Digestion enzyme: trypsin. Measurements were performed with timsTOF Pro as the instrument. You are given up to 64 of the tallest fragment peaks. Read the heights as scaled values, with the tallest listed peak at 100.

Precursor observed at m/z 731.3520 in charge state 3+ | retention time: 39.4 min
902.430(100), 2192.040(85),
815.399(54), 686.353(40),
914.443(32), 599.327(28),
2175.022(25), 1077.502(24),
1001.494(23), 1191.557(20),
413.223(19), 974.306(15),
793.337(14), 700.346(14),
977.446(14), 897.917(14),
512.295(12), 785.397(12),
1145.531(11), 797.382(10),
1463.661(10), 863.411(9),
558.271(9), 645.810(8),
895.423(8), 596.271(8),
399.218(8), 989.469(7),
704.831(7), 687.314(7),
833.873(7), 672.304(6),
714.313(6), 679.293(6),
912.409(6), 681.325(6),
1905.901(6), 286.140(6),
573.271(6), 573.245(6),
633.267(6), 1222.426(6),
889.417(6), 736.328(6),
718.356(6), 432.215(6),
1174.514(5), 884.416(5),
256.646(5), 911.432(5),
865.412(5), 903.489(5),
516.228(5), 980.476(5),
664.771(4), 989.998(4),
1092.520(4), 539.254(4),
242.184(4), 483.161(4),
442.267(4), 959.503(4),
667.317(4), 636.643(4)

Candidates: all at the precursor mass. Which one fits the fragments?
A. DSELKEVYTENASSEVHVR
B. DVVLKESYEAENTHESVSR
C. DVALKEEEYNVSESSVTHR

C, peptide DVALKEEEYNVSESSVTHR.

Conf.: 99%
Labelled peaks: 242.184 is internal LK; 256.646 is y(4)^2; 286.140 is b(3); 399.218 is b(4); 413.223 is y(3); 512.295 is y(4); 516.228 is internal KEEE; 539.254 is b(9)^2; 558.271 is y(10)^2; 596.271 is b(10)^2; 599.327 is y(5); 645.810 is b(11)^2; 686.353 is y(6); 785.397 is b(7); 797.382 is y(7)-H2O; 815.399 is y(7); 884.416 is y(8)-H2O; 902.430 is y(8); 914.443 is b(8); 980.476 is y(17)-H2O^2; 989.469 is y(17)^2; 1001.494 is y(9); 1077.502 is b(9); 1174.514 is b(10)-NH3; 1191.557 is b(10); 2192.040 is precursor